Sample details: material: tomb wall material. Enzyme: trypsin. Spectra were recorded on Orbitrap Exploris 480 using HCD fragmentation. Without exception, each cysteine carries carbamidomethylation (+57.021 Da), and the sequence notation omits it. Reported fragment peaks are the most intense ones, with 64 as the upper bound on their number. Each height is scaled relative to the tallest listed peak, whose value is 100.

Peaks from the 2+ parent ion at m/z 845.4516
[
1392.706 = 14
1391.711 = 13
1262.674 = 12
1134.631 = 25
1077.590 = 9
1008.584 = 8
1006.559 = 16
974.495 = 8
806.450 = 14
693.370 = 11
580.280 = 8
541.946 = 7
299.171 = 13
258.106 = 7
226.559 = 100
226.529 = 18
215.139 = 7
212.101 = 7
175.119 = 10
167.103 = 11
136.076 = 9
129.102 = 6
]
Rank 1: VAQEQGATVLISNFGR (99%)
Modifications: none | Calculated mass: 1688.8846 Da | Error: +2.4 ppm | Matched intensity: 43% | Measured neutral mass: 1688.889 Da | Residues the ladder does not order: V1-Q3, T8-V9, S12-G15
Peaks accounted for:
- 175.119: y1
- 580.280: y5
- 693.370: y6
- 806.450: y7
- 1006.559: y9
- 1077.590: y10
- 1134.631: y11
- 1262.674: y12
- 1391.711: y13
- 299.171: b3
- 1392.706: y13 M+1